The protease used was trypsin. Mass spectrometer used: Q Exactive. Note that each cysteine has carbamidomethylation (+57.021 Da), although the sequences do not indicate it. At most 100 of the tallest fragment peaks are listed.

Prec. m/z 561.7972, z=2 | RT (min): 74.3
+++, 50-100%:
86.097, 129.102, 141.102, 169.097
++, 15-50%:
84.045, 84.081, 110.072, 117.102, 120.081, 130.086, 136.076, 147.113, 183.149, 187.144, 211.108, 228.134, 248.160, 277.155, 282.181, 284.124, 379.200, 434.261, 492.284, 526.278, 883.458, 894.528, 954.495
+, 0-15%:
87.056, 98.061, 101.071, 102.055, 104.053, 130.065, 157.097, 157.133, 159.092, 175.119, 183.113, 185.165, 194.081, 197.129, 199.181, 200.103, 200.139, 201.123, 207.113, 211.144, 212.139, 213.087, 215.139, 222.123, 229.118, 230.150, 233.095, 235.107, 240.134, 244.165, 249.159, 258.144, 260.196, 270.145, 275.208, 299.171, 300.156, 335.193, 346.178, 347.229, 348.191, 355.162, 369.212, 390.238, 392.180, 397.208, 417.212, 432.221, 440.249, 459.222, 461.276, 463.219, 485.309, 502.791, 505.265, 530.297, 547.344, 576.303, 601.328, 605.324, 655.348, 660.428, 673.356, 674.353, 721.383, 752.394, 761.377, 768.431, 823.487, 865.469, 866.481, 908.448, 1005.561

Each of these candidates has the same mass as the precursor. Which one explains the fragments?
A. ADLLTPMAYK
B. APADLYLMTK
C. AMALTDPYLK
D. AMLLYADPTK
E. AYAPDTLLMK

Candidate B, APADLYLMTK. Looking at matched b and y ions, we get 3 for A, 12 for B, 3 for C, 3 for D and 3 for E.

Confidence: 99%
Assigned peaks: imm K-NH3 (84.081), imm L/I (86.097), imm M (104.053), y1-H2O (129.102), y1-NH3 (130.086), imm Y (136.076), a2 (141.102), y1 (147.113), b2 (169.097), DL-CO internal (201.123), a3 (212.139), b3-H2O (222.123), DL internal (229.118), y2-H2O (230.150), MT internal (233.095), b3 (240.134), y2 (248.160), LY-CO internal (249.159), LY internal (277.155), PAD internal (284.124), ADL internal (300.156), LMT internal (346.178), b4 (355.162), y3 (379.200), LYL internal (390.238), DLY internal (392.180), PADL internal (397.208), ADLY internal (463.219), y4 (492.284), DLYL internal (505.265), y9(2+) (526.278), y5 (655.348), PADLYL internal (673.356), y6 (768.431), y7 (883.458), y8 (954.495)